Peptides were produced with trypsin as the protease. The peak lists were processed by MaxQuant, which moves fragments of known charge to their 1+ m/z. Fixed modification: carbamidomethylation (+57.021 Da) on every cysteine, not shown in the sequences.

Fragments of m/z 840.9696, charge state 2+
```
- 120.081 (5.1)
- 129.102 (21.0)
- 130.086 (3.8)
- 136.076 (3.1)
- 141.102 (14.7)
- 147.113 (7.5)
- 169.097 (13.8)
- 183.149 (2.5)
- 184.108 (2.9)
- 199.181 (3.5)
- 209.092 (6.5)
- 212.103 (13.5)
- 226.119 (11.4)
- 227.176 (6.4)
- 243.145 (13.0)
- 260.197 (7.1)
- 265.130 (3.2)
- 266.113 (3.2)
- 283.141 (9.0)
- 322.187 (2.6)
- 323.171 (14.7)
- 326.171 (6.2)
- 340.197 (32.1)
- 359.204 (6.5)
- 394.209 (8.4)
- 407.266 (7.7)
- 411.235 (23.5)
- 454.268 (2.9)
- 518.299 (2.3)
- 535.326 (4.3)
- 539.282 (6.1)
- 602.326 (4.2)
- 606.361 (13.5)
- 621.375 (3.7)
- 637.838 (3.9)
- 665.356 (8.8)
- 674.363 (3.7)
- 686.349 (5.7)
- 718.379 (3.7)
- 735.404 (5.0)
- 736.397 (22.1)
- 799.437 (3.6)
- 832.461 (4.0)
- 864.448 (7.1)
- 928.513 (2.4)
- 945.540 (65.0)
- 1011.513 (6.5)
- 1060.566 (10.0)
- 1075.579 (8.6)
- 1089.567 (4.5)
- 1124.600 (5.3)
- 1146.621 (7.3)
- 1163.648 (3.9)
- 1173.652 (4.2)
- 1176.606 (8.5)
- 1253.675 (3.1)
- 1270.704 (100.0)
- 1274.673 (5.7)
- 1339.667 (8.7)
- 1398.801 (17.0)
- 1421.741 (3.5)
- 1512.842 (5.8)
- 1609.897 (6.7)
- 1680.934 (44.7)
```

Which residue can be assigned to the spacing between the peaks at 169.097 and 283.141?
Measured gap 114.044 versus residue mass 114.043: a match to asparagine (N).

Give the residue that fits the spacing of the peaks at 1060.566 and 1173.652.
Taking the difference yields 113.086, in agreement with leucine or isoleucine (L/I), residue mass 113.084.

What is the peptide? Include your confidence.
APNKPLDPLEAQFLK
ID confidence: secure, 99%

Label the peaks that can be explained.
147.113 y(1) | 260.197 y(2) | 407.266 y(3) | 535.326 y(4) | 606.361 y(5) | 735.404 y(6) | 945.540 y(8) | 1060.566 y(9) | 1173.652 y(10) | 1270.704 y(11) | 1398.801 y(12) | 1512.842 y(13) | 1609.897 y(14) | 169.097 b(2) | 283.141 b(3) | 411.235 b(4) | 621.375 b(6) | 736.397 b(7) | 1075.579 b(10) | 1146.621 b(11) | 1274.673 b(12) | 637.838 b(12)^2 | 1421.741 b(13) | 129.102 y(1)-H2O | 130.086 y(1)-NH3 | 518.299 y(4)-NH3 | 1253.675 y(11)-NH3 | 265.130 b(3)-H2O | 266.113 b(3)-NH3 | 394.209 b(4)-NH3 | 141.102 a(2) | 832.461 p-NH3^2 | 1680.934 p | 184.108 internal PN-CO | 212.103 internal PN | 243.145 internal NK | 326.171 internal PLD | 340.197 internal PNK | 454.268 internal KPLD | 539.282 internal PLEAQ | 686.349 internal PLEAQF | 120.081 Imm-F

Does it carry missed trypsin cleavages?
Missed sites: 0.